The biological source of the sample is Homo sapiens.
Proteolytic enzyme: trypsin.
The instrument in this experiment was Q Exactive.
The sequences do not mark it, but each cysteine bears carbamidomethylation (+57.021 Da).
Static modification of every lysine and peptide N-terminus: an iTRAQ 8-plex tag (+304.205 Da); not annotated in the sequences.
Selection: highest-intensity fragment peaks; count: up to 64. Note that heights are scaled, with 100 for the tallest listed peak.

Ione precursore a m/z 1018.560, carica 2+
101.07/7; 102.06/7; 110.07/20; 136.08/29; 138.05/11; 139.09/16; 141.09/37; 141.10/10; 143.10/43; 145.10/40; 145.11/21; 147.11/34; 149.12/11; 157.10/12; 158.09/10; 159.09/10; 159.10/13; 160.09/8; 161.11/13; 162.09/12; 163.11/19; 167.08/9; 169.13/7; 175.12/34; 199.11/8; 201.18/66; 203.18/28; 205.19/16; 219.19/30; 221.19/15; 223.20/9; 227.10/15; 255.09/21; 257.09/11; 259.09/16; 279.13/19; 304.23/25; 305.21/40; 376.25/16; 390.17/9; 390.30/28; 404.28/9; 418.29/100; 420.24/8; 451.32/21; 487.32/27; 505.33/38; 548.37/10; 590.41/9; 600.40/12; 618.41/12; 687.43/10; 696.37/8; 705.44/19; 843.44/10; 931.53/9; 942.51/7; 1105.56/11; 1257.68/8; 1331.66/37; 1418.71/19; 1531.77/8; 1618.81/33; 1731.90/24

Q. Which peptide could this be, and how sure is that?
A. ISLSPEYVFSVSTFR (confidence 90%)

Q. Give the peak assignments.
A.
102.06: Imm-E
136.08: Imm-Y
158.09: y1-NH3
175.12: y1
390.17: internal PEY
390.30: a1
418.29: b1
487.32: b2-H2O
505.33: b2
590.41: a3
600.40: b3-H2O
618.41: b3
687.43: b4-H2O
696.37: y6
705.44: b4
843.44: y7
931.53: b6
942.51: y8
1105.56: y9
1331.66: y11
1418.71: y12
1531.77: y13
1618.81: y14

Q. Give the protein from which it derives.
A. Collagen alpha-3(VI) chain (COL6A3, P12111), residues 1381 to 1395.